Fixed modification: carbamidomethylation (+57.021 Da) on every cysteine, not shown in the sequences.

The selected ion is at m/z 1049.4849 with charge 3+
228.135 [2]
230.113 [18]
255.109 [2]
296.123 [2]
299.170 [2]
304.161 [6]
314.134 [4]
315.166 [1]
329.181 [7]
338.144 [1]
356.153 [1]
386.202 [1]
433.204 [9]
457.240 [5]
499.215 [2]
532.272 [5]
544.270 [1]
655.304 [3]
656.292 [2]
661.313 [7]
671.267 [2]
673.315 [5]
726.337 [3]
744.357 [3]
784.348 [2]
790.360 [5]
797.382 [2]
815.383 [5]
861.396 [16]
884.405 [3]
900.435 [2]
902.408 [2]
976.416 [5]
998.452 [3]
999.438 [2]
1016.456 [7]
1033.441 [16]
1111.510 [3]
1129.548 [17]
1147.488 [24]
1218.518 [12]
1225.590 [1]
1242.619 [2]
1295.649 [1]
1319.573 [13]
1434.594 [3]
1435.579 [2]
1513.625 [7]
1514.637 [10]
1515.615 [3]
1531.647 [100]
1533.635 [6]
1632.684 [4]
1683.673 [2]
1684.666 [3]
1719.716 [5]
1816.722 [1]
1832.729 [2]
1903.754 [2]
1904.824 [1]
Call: TQVQSEAASNILANSTPDTANGDAEEVEER (high, 99%)
Modifications: none; Formula: C126H204N38O56; Monoisotopic mass: 3145.4283 Da; Precursor mass error: +1.4 ppm; Share of listed intensity explained: 92%; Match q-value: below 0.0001; Protein match: Phenol 2-monooxygenase (SMACR_03046, A0A8S8ZU06); Location: 163-192
Peak identities: 1531.647 y14+, 1147.488 y10+, 230.113 b2+, 1129.548 b11+, 1033.441 y9+, 861.396 y7+, 1319.573 y12+, 1218.518 y11+, 1514.637 y14-NH3+, 433.204 y3+, 1513.625 y14-H2O+, 1016.456 b10+, 661.313 y5+, 329.181 b3+, 304.161 y2+, 673.315 b6+, 1719.716 y16+, 790.360 y6+, 976.416 y8+, 457.240 b4+, 532.272 y4+, 815.383 b8+, 1632.684 y15+, 314.134 internal-TPD, 1434.594 y13+, 884.405 b9-H2O+, 998.452 b10-H2O+, 655.304 b6-H2O+, 744.357 b7+, 726.337 b7-H2O+, 1242.619 b12+, 228.135 internal-QV, 999.438 b10-NH3+, 797.382 b8-H2O+, 499.215 internal-PDTAN, 902.408 b9+, 299.170 internal-LAN, 296.123 internal-TPD-H2O, 656.292 b6-NH3+, 1816.722 y17-NH3+, 1225.590 b12-NH3+, 315.166 internal-VQS, 386.202 internal-ASNI, 1904.824 y18+, 1295.649 b13-H2O+, 544.270 b5+

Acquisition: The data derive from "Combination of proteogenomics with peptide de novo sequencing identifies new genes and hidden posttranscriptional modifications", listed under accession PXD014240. Source organism: Sordaria macrospora. Peptides were produced with trypsin as the protease.